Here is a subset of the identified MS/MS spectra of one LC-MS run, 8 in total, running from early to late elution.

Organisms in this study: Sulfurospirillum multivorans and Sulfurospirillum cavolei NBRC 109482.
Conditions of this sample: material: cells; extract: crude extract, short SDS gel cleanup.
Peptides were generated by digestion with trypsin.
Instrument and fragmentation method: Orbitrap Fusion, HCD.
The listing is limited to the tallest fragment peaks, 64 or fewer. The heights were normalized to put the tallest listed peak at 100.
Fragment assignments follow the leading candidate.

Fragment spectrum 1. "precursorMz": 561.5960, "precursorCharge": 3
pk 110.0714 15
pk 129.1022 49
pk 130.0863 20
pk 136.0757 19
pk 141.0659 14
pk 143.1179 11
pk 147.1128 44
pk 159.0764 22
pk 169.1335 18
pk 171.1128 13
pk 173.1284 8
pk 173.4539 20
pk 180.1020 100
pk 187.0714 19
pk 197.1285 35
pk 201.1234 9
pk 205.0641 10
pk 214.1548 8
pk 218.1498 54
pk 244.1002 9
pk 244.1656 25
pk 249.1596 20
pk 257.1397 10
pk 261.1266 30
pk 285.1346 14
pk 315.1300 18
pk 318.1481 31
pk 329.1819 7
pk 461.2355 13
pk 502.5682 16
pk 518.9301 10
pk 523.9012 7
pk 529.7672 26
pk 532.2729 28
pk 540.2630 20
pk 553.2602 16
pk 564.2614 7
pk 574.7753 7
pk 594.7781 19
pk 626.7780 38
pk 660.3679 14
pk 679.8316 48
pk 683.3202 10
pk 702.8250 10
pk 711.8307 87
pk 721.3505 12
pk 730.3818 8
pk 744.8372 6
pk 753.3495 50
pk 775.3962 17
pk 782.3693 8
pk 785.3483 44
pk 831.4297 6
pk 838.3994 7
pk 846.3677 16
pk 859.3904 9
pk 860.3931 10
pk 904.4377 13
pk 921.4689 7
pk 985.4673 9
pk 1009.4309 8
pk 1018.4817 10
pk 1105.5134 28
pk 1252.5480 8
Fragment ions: 129.1022 y1-H2O+, 130.0863 y1-NH3+, 143.1179 internal GL-CO, 147.1128 y1+, 171.1128 internal GL, 197.1285 b2-CH4SO+, 201.1234 y2-NH3+, 205.0641 internal M[Oxidation]G, 218.1498 y2+, 261.1266 b2+, 315.1300 internal ANE, 318.1481 b3+, 329.1819 y3-H2O+, 461.2355 y4+, 523.9012 y14+++, 532.2729 y5+, 540.2630 precursor-CH4SO+++, 553.2602 y10++, 594.7781 y11-CH4SO++, 626.7780 y11++, 660.3679 y6+, 679.8316 y13-CH4SO++, 683.3202 y12++, 702.8250 y13-H2O++, 711.8307 y13++, 753.3495 y14-CH4SO++, 775.3962 y7+, 785.3483 y14++, 904.4377 y8+, 1018.4817 y9+, 1105.5134 y10+, 1252.5480 y11+
Matches:
#1 IM[Oxidation]GLM[Oxidation]SNEDKANEAK	almost certain, 99%
Mods: oxidation on M2 and oxidation on M5
Mass error: +0.6 ppm
Order not shown by the fragments: N12-E13

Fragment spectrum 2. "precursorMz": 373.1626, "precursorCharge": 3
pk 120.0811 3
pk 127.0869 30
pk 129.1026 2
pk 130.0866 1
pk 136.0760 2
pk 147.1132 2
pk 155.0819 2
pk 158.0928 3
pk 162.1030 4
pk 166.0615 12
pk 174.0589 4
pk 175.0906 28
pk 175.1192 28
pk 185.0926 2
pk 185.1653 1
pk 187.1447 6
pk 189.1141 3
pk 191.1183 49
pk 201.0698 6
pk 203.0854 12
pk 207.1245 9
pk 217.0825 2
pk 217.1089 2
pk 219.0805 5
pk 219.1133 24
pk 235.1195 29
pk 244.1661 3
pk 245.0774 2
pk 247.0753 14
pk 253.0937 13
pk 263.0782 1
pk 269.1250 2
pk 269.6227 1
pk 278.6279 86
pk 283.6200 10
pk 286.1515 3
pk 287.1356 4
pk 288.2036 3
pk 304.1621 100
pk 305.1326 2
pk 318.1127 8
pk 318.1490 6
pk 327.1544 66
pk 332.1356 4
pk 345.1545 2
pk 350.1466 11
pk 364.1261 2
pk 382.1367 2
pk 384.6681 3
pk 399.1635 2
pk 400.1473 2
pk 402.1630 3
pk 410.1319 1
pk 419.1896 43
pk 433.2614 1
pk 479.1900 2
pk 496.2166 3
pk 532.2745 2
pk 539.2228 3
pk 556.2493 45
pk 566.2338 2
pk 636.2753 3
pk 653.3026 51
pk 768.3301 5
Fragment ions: 120.0811 immonium F, 158.0928 y1-NH3+, 175.0906 internal AM-CO, 175.1192 y1+, 191.1183 a2+, 203.0854 internal AM, 207.1245 internal PH-CO, 217.0825 internal DE-CO, 219.0805 internal MD-CO, 219.1133 b2+, 235.1195 internal PH, 245.0774 internal DE, 247.0753 internal MD, 253.0937 internal HD, 269.6227 y4-H2O++, 278.6279 y4++, 286.1515 y2-H2O+, 287.1356 y2-NH3+, 304.1621 y2+, 318.1127 internal AMD, 318.1490 y5-H2O++, 327.1544 y5++, 350.1466 internal DPH, 364.1261 internal HDE-H2O, 382.1367 internal HDE, 384.6681 y6++, 402.1630 y3-NH3+, 419.1896 y3+, 479.1900 internal PHDE, 539.2228 y4-NH3+, 556.2493 y4+, 636.2753 y5-NH3+, 653.3026 y5+, 768.3301 y6+
Matches:
#1 FAMDPHDER	almost certain, 99%
Mods: none
Mass error: +0.1 ppm
Order not shown by the fragments: F1-A2

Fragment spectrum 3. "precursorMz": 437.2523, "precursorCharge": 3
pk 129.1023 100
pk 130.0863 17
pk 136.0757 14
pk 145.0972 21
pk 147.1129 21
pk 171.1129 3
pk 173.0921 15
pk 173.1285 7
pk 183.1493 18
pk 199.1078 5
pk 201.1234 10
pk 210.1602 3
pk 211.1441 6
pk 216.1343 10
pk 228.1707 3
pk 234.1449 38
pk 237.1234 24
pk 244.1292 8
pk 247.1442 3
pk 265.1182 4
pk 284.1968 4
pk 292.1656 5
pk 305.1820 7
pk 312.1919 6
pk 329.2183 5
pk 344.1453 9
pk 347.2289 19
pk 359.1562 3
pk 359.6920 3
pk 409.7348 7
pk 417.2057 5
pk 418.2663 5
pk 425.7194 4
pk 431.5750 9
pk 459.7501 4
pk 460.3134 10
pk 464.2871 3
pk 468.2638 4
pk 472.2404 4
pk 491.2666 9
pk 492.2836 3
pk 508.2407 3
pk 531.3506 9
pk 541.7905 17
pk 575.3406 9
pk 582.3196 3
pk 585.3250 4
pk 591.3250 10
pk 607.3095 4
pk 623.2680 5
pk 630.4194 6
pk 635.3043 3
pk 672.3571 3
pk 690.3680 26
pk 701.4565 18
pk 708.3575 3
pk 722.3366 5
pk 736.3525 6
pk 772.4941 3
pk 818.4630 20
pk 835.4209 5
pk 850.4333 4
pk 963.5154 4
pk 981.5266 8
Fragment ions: 129.1023 y1-H2O+, 130.0863 y1-NH3+, 136.0757 immonium Y, 147.1129 y1+, 173.1285 internal VT-CO, 201.1234 internal VT, 210.1602 b2-H2O+, 211.1441 b2-NH3+, 216.1343 y2-H2O+, 228.1707 b2+, 234.1449 y2+, 237.1234 internal TY-CO, 244.1292 internal KD, 265.1182 internal TY, 292.1656 internal YK, 312.1919 b3-NH3+, 329.2183 b3+, 344.1453 internal DDI, 347.2289 y3+, 359.1562 internal KDD, 359.6920 b6-NH3++, 409.7348 y7++, 417.2057 b7-NH3++, 425.7194 b7++, 431.5750 precursor-NH3+++, 460.3134 y4+, 464.2871 a4+, 472.2404 internal KDDI, 491.2666 y8++, 492.2836 b4+, 508.2407 internal TYKD, 541.7905 y9++, 575.3406 y5+, 582.3196 b10++, 591.3250 y10++, 672.3571 y6-H2O+, 690.3680 y6+, 818.4630 y7+, 850.4333 b7+, 963.5154 b8+, 981.5266 y8+
Matches:
#1 KVTYKDDILSK	almost certain, 99%
Mods: none
Mass error: +4.7 ppm
Order not shown by the fragments: none

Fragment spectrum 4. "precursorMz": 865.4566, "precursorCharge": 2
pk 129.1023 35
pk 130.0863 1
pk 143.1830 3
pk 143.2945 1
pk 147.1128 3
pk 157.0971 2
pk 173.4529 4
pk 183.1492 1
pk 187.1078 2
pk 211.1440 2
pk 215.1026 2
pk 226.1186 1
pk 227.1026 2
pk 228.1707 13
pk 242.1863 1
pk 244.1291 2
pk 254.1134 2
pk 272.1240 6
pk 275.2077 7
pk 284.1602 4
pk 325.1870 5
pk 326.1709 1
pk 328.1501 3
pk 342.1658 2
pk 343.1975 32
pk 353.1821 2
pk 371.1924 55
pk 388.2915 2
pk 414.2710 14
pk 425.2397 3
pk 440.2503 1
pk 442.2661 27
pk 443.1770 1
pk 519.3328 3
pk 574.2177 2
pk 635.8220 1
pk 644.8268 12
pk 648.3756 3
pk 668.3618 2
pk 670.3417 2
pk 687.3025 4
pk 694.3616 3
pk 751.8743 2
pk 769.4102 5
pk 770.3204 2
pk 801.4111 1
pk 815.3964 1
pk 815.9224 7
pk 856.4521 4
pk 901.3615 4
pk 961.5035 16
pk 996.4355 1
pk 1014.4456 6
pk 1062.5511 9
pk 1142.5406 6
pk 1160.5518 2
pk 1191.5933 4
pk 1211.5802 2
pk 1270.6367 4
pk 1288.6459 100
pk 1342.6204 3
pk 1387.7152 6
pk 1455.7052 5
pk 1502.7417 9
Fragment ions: 129.1023 y1-H2O+, 130.0863 y1-NH3+, 147.1128 y1+, 187.1078 internal DV-CO, 211.1440 b2-NH3+, 215.1026 internal DV, 227.1026 internal PE, 228.1707 b2+, 242.1863 internal IK, 244.1291 internal KD, 275.2077 y2+, 325.1870 b3-H2O+, 326.1709 b3-NH3+, 328.1501 internal PET, 343.1975 b3+, 388.2915 y3+, 414.2710 a4+, 425.2397 b4-NH3+, 440.2503 internal KDVP, 442.2661 b4+, 443.1770 internal PSEE, 519.3328 y4+, 574.2177 internal PSEEM, 635.8220 y11-H2O++, 644.8268 y11++, 648.3756 y5+, 668.3618 b6+, 687.3025 internal PSEEMI, 694.3616 y12++, 751.8743 y13++, 769.4102 b7+, 815.9224 y14++, 856.4521 precursor-H2O++, 961.5035 y8+, 1062.5511 y9+, 1191.5933 y10+, 1211.5802 b11+, 1270.6367 y11-H2O+, 1288.6459 y11+, 1342.6204 b12+, 1387.7152 y12+, 1455.7052 b13+, 1502.7417 y13+
Matches:
#1 VKDVPETPSEEMIKK	almost certain, 99%
Mods: none
Mass error: +1.1 ppm
Order not shown by the fragments: P8-E10

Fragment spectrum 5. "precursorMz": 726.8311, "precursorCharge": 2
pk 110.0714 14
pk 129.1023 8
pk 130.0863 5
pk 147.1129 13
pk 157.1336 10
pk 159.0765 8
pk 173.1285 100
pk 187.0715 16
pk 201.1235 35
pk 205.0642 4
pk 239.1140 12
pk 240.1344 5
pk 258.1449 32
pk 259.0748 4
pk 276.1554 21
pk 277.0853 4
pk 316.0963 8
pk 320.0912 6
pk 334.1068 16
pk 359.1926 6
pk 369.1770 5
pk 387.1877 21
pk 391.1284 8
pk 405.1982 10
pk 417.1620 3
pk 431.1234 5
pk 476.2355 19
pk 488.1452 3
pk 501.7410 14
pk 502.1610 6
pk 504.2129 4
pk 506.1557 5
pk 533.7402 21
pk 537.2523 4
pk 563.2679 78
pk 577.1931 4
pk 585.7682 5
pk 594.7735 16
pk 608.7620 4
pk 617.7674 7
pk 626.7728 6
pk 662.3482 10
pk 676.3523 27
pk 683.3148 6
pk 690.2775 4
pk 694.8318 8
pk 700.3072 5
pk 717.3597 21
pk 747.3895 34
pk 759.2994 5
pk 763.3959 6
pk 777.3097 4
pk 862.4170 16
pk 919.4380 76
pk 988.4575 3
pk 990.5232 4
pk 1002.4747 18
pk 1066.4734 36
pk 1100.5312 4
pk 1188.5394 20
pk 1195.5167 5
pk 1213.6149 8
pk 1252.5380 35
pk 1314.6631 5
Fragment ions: 129.1023 y1-H2O+, 130.0863 y1-NH3+, 147.1129 y1+, 159.0765 internal SA, 173.1285 a2+, 187.0715 internal GE, 201.1235 b2+, 205.0642 internal M[Oxidation]G, 240.1344 b3-H2O+, 258.1449 b3+, 259.0748 internal EM[Oxidation]-H2O, 276.1554 y2+, 277.0853 internal EM[Oxidation], 316.0963 internal GEM[Oxidation]-H2O, 320.0912 internal M[Oxidation]GD, 334.1068 internal GEM[Oxidation], 359.1926 a4+, 369.1770 b4-H2O+, 387.1877 b4+, 391.1284 internal GEM[Oxidation]G, 405.1982 y3+, 417.1620 internal SAEE, 476.2355 y4+, 501.7410 y10-CH4SO++, 533.7402 y10++, 563.2679 y5+, 594.7735 y12-CH4SO++, 617.7674 y12-H2O++, 626.7728 y12++, 676.3523 y6+, 683.3148 y13++, 694.8318 precursor-CH4SO++, 747.3895 y7+, 759.2994 b8-H2O+, 777.3097 b8+, 862.4170 y8+, 919.4380 y9+, 1002.4747 y10-CH4SO+, 1066.4734 y10+, 1188.5394 y12-CH4SO+, 1195.5167 y11+, 1252.5380 y12+
Matches:
#1 SLGEM[Oxidation]GDAISAEEK	almost certain, 99%
Mods: oxidation on M5
Mass error: +1.8 ppm
Order not shown by the fragments: none

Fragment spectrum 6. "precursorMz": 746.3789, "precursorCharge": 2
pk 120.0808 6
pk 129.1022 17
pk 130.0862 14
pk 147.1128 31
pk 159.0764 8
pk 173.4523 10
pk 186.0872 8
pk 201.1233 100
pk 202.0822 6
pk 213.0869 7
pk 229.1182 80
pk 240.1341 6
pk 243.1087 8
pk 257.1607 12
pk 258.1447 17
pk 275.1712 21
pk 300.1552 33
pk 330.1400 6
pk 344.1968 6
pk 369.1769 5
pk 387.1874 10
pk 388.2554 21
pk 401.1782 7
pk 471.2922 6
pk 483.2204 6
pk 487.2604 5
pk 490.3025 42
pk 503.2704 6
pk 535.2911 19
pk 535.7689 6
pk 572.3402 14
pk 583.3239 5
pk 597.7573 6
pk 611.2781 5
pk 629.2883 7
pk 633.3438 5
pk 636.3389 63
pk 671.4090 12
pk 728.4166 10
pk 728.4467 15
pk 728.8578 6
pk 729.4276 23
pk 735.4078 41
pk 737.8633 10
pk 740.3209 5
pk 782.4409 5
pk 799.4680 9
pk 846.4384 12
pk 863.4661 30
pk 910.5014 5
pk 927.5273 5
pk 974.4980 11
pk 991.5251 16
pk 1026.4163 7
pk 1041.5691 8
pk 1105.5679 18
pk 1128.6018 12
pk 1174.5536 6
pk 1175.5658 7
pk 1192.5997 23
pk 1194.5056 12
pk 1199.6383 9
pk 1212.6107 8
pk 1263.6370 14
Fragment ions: 129.1022 y1-H2O+, 130.0862 y1-NH3+, 147.1128 y1+, 159.0764 internal AS, 201.1233 a2+, 202.0822 internal SN, 229.1182 b2+, 243.1087 internal NQ, 257.1607 y2-H2O+, 258.1447 y2-NH3+, 275.1712 y2+, 300.1552 b3+, 330.1400 internal SNQ, 369.1769 b4-H2O+, 387.1874 b4+, 388.2554 y3+, 401.1782 internal ASNQ, 471.2922 y4-CH4SO+, 483.2204 b5-H2O+, 487.2604 y8-H2O++, 535.2911 y4+, 572.3402 y5-CH4SO+, 611.2781 b6-H2O+, 629.2883 b6+, 636.3389 y5+, 671.4090 y6-CH4SO+, 735.4078 y6+, 737.8633 precursor-NH3++, 740.3209 b7-NH3+, 799.4680 y7-CH4SO+, 846.4384 y7-NH3+, 863.4661 y7+, 927.5273 y8-CH4SO+, 974.4980 y8-NH3+, 991.5251 y8+, 1041.5691 y9-CH4SO+, 1105.5679 y9+, 1128.6018 y10-CH4SO+, 1175.5658 y10-NH3+, 1192.5997 y10+, 1199.6383 y11-CH4SO+, 1263.6370 y11+
Matches:
#1 DIASNQQVTM[Oxidation]IQK	almost certain, 99%
Mods: oxidation on M10
Mass error: +2.2 ppm
Order not shown by the fragments: D1-I2

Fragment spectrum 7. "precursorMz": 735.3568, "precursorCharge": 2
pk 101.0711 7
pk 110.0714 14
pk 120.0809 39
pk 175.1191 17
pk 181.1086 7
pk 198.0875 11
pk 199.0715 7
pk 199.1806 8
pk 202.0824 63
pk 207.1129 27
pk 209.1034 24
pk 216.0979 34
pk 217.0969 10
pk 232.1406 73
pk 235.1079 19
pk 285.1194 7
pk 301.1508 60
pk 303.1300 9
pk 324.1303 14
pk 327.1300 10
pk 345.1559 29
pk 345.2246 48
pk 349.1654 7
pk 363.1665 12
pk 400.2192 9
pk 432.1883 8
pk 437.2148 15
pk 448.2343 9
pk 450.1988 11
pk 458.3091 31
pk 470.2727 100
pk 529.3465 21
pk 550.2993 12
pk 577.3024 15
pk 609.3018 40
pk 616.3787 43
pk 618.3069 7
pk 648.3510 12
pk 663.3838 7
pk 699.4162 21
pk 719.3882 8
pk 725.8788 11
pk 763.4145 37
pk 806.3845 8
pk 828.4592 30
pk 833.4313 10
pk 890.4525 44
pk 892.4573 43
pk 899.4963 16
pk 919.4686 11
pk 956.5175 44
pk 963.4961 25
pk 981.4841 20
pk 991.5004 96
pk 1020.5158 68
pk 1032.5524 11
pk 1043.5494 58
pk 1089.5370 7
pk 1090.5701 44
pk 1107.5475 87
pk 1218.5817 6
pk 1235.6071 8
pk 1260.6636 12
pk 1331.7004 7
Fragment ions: 101.0711 immonium Q, 120.0809 immonium F, 175.1191 y1+, 198.0875 internal SQ-H2O, 207.1129 a2+, 216.0979 internal SQ, 217.0969 b2-H2O+, 232.1406 y2+, 235.1079 b2+, 285.1194 internal SQS-H2O, 303.1300 internal SQS, 345.1559 b3-H2O+, 345.2246 y3+, 363.1665 b3+, 432.1883 b4-H2O+, 450.1988 b4+, 458.3091 y4+, 529.3465 y5+, 609.3018 y12-H2O++, 616.3787 y6+, 618.3069 y12++, 699.4162 y7-CH4SO+, 763.4145 y7+, 828.4592 y8-CH4SO+, 892.4573 y8+, 899.4963 y9-CH4SO+, 956.5175 y10-CH4SO+, 963.4961 y9+, 1020.5158 y10+, 1043.5494 y11-CH4SO+, 1089.5370 y11-H2O+, 1107.5475 y11+, 1218.5817 y12-NH3+, 1235.6071 y12+
Matches:
#1 FSQSGAEM[Oxidation]SALLGR	almost certain, 99%
Mods: oxidation on M8
Mass error: +0.7 ppm
Order not shown by the fragments: F1-S2

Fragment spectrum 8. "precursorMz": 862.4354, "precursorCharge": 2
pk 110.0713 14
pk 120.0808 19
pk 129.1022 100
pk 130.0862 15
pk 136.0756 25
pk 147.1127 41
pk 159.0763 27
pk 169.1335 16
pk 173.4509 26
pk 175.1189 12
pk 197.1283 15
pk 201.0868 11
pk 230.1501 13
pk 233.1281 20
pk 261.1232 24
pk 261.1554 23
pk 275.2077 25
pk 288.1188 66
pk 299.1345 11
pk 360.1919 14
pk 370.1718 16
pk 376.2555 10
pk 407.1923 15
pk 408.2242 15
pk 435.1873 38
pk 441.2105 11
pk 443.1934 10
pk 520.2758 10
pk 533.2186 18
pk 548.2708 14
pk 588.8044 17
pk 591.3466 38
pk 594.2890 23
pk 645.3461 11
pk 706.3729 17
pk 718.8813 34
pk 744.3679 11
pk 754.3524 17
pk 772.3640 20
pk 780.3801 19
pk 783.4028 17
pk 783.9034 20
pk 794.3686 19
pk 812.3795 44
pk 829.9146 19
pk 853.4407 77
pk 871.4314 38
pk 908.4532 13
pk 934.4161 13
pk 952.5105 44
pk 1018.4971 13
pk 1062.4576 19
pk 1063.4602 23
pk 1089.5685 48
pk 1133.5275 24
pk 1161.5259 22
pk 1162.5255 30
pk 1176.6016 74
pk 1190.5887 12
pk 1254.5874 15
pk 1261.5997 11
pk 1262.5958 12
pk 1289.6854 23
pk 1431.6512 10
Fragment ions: 110.0713 immonium H, 120.0808 immonium F, 129.1022 y1-H2O+, 130.0862 y1-NH3+, 147.1127 y1+, 159.0763 b2+, 201.0868 internal AE, 230.1501 internal TK, 275.2077 y2+, 288.1188 b3+, 376.2555 y3+, 407.1923 a4+, 435.1873 b4+, 520.2758 a5+, 548.2708 b5+, 588.8044 y10++, 591.3466 y5+, 645.3461 y11++, 706.3729 y6+, 718.8813 y12++, 744.3679 a7+, 754.3524 b7-H2O+, 772.3640 b7+, 780.3801 b14-H2O++, 783.4028 y13++, 783.9034 y13++ iso1, 853.4407 y7+, 871.4314 b8+, 952.5105 y8+, 1018.4971 b9+, 1089.5685 y9+, 1133.5275 b10+, 1176.6016 y10+, 1289.6854 y11+, 1431.6512 b13-H2O+
Matches:
#1 SAEFLSHVFDNTTKK	almost certain, 99%
Mods: none
Mass error: -0.8 ppm
Order not shown by the fragments: S1-A2, N11-T12